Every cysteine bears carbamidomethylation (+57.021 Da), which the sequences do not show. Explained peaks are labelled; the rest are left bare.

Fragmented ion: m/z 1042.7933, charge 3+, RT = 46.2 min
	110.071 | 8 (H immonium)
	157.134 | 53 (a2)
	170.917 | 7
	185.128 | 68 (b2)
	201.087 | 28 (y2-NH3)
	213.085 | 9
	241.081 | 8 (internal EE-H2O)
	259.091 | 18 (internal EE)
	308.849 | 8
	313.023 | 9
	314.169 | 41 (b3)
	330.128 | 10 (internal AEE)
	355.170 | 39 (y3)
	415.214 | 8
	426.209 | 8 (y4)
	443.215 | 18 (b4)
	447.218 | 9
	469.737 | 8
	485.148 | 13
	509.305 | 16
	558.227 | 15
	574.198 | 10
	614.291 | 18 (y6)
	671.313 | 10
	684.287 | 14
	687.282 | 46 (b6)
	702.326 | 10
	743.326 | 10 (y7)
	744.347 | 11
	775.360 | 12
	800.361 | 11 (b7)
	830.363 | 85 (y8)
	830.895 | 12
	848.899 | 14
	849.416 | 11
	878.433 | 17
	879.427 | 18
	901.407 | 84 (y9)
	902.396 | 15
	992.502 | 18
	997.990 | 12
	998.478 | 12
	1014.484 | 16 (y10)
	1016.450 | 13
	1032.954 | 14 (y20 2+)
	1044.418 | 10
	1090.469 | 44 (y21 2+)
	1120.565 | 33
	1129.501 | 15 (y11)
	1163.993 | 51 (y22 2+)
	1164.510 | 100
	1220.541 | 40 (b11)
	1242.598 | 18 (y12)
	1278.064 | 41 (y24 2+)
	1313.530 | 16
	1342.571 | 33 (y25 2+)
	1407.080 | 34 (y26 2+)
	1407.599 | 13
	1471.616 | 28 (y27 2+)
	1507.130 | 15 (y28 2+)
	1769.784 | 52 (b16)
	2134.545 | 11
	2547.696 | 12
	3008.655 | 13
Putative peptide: LAEEEDLFDSAHPEEGDLDLASESTAHAQ
Assignment confidence: firm
Runners-up: none in contention
Monoisotopic mass: 3125.3585 Da; Mass error: -0.1 ppm; Matched intensity: 65%; Bond coverage: 20 of 28; Order not fixed by the main ion series: S10-A11, H12-G16, S24-T25, H27-Q29

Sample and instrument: Species of origin: Homo sapiens. MS2 fragmentation method: HCD.